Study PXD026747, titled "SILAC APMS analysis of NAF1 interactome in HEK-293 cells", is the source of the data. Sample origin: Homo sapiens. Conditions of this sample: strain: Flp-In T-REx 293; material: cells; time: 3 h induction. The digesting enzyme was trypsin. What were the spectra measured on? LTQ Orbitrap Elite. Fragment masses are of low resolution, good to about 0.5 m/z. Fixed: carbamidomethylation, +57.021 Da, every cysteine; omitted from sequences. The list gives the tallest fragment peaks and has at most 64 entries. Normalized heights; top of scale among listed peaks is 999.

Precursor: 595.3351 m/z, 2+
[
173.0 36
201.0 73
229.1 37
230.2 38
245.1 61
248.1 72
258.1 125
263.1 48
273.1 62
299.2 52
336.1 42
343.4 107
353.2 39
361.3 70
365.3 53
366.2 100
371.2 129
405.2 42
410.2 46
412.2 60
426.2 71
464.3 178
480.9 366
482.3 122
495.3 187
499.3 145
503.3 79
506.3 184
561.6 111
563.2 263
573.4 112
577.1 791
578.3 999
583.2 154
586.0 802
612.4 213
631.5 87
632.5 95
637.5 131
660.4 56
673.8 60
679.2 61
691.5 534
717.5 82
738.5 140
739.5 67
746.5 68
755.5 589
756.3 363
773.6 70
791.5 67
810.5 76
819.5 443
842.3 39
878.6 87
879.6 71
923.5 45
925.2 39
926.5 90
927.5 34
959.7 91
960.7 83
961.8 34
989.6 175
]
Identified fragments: b2 201.0; a3 230.2; b3 258.1; b4-H2O 353.2; y3 366.2; b4 371.2; y7²⁺ 410.2; y4-NH3 464.3; b5-NH3 482.3; y9²⁺ 495.3; b5 499.3; y5 578.3; p-H2O²⁺ 586.0; b6 612.4; y6 691.5; y7 819.5; y9 989.6
Peptide: SLGLQLPDGQR[Label:13C(6)]
Posterior probability: 99%
Mods: a heavy SILAC label on R11 | Formula: C44[13C]6H86N16O17 | Theoretical neutral mass: 1188.6558 Da | Matched intensity: 44% | From protein: Phosphoribosylformylglycinamidine synthase (PFAS, O15067) | Taxon: Homo sapiens | Neutral mass: 1188.656 Da | Stretches of unproven order: S1-L2, P7-D8, G9-R11